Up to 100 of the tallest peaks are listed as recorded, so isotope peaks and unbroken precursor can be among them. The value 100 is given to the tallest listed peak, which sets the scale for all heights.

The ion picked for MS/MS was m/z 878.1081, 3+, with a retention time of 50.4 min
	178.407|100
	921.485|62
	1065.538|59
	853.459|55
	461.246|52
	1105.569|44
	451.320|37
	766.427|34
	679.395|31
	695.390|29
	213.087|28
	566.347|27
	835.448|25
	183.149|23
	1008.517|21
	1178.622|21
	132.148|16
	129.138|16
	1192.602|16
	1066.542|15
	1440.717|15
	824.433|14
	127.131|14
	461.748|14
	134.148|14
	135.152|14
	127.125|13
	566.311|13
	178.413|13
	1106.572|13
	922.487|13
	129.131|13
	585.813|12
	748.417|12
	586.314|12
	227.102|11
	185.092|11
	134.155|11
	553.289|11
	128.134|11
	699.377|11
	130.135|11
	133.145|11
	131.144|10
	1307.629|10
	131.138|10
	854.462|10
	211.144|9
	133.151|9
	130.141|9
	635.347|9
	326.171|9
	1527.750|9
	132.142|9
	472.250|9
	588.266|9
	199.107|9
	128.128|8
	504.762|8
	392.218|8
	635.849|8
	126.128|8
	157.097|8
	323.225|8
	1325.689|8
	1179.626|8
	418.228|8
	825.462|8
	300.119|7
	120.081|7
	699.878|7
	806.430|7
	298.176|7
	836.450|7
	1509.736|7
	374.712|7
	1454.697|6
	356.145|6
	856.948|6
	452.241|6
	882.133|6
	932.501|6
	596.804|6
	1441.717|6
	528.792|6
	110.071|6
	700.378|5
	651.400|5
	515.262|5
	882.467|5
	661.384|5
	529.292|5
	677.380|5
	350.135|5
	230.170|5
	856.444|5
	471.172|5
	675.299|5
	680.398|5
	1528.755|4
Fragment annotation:
mz,ion
451.320,y1+
566.347,y2+
695.390,y3+
824.433,y4+
921.485,y5+
461.246,y5++
1008.517,y6+
504.762,y6++
1105.569,y7+
553.289,y7++
1192.602,y8+
596.804,y8++
1307.629,y9+
1454.697,y10+
566.311,b3+
679.395,b4+
766.427,b5+
853.459,b6+
1065.538,b8+
1178.622,b9+
1325.689,b10+
1440.717,b11+
1527.750,b12+
677.380,y3-H2O+
452.241,y5-H2O++
661.384,b4-H2O+
748.417,b5-H2O+
835.448,b6-H2O+
932.501,b7-H2O+
1509.736,b12-H2O+
651.400,a4+
825.462,a6+
157.097,internal SP-CO
185.092,internal SP
199.107,internal PE-CO
213.087,internal PD
227.102,internal PE
300.119,internal SPD
326.171,internal PDI
350.135,internal FDS
356.145,internal PEE
471.172,internal PEED
588.266,internal PDIFD
675.299,internal PDIFDS
120.081,Imm-F
126.128,tag reporter
127.125,tag reporter
127.131,tag reporter
128.128,tag reporter
128.134,tag reporter
129.131,tag reporter
129.138,tag reporter
130.135,tag reporter
130.141,tag reporter
131.138,tag reporter
131.144,tag reporter
132.142,tag reporter
132.148,tag reporter
133.145,tag reporter
133.151,tag reporter
134.148,tag reporter
134.155,tag reporter
135.152,tag reporter
461.748,y5++ M+1
680.398,b4+ M+1
836.450,b6-H2O+ M+1
854.462,b6+ M+1
922.487,y5+ M+1
1066.542,b8+ M+1
1106.572,y7+ M+1
1179.626,b9+ M+1
1441.717,b11+ M+1
1528.755,b12+ M+1
Likeliest peptide: (tmtpro)-SSSLSSPDIFDSPSPEEDK(tmtpro) [99%]
Mods: a TMTpro tag on the N-terminus and a TMTpro tag on K19; Elemental formula: C101[13C]14H180N22[15N]4O43; Matched intensity: 78%; Backbone bonds with an ion: 15 of 18; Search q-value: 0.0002; Source protein: SH3 domain-containing kinase-binding protein 1 (SH3KBP1, Q96B97); Residues: 498-516; Observed mass: 2631.302 Da; Cleavage: one end was not made by the enzyme

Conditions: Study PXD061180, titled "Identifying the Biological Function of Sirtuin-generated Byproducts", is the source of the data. The origin of the sample is Homo sapiens. Sample conditions: strain: HCT116; material: cell lysate; extract: soluble fraction after 48-58 °C heat gradient; multiplexed treatments: water control, O-acetyl-ADP-ribose, ADP-ribose, nicotinamide, NAD, AMP (1 mM each). Digestion of the proteins employed trypsin. Instrument = Orbitrap Fusion Lumos; fragmentation = HCD.